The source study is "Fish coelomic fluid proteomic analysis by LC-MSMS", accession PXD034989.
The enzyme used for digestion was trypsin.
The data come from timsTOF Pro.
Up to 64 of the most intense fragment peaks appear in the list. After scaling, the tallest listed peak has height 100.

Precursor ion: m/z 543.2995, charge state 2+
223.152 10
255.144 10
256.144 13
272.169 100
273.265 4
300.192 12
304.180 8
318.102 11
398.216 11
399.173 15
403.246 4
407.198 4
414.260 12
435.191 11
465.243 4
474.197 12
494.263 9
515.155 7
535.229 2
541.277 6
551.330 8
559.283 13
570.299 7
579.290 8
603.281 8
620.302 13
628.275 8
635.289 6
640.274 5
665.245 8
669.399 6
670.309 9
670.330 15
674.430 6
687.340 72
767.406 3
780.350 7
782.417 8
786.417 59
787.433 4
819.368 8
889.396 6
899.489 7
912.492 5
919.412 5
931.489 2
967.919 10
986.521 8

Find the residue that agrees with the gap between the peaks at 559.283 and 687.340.
The spacing comes out at 128.057. That corresponds to glutamine (Q), residue mass 128.059.

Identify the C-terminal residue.
Arginine, R.

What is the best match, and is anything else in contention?
VSLVQTADPR
Chance of being right: 0.99

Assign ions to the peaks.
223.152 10 n/a
255.144 10 y2-17
256.144 13 n/a
272.169 100 y2
273.265 4 n/a
300.192 12 b3
304.180 8 n/a
318.102 11 n/a
398.216 11 n/a
399.173 15 n/a
403.246 4 n/a
407.198 4 n/a
414.260 12 n/a
435.191 11 n/a
465.243 4 n/a
474.197 12 n/a
494.263 9 n/a
515.155 7 n/a
535.229 2 n/a
541.277 6 y5-18
551.330 8 n/a
559.283 13 y5
570.299 7 n/a
579.290 8 n/a
603.281 8 n/a
620.302 13 n/a
628.275 8 n/a
635.289 6 n/a
640.274 5 n/a
665.245 8 n/a
669.399 6 n/a
670.309 9 y6-17
670.330 15 n/a
674.430 6 n/a
687.340 72 y6
767.406 3 n/a
780.350 7 n/a
782.417 8 n/a
786.417 59 y7
787.433 4 n/a
819.368 8 n/a
889.396 6 n/a
899.489 7 y8
912.492 5 n/a
919.412 5 n/a
931.489 2 n/a
967.919 10 n/a
986.521 8 y9

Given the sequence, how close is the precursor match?
The theoretical value, m/z 543.3011, yields a relative error of -3.0 ppm.

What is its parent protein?
Prostate-associated microseminoprotein (msmp1, A0A8C9ZE76, Sander lucioperca), residues 95 to 104.

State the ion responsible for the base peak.
m/z 272.169: y2, the last 2 residues (PR), charge 1+.

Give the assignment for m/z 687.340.
m/z 687.340 is due to y6, that is, the last 6 residues (QTADPR), charge 1+.